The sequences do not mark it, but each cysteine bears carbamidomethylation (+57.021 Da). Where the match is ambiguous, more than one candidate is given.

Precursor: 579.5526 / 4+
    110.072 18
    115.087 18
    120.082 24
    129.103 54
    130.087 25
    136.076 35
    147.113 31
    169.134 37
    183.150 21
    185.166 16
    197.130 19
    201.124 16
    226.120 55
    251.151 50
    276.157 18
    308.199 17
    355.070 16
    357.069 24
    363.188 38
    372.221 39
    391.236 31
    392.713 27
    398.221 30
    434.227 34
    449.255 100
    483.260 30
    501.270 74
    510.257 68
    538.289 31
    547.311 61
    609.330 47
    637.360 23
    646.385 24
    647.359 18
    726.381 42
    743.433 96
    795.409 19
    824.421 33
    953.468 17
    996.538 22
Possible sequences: {"DKGSLPQPPITEVESQVFSEK": 0.90}
Molecular formula: C102H163N25O36
Intensity explained: 46%
Organism: Homo sapiens
Measured neutral mass: 2314.181 Da
What each peak is: 120.082 [F immonium] | 129.103 [y1-H2O] | 130.087 [y1-NH3] | 147.113 [y1] | 226.120 [b2-H2O] | 276.157 [y2] | 308.199 [int PPI] | 363.188 [y3] | 483.260 [b5-H2O] | 501.270 [b5] | 510.257 [y4] | 538.289 [int PPITE] | 609.330 [y5] | 637.360 [int PPITEV] | 726.381 [b7] | 795.409 [y14 2+] | 824.421 [y7] | 953.468 [y8]

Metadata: Taxon: Homo sapiens. Proteins were subjected to digestion with trypsin. The fragmentation method was HCD.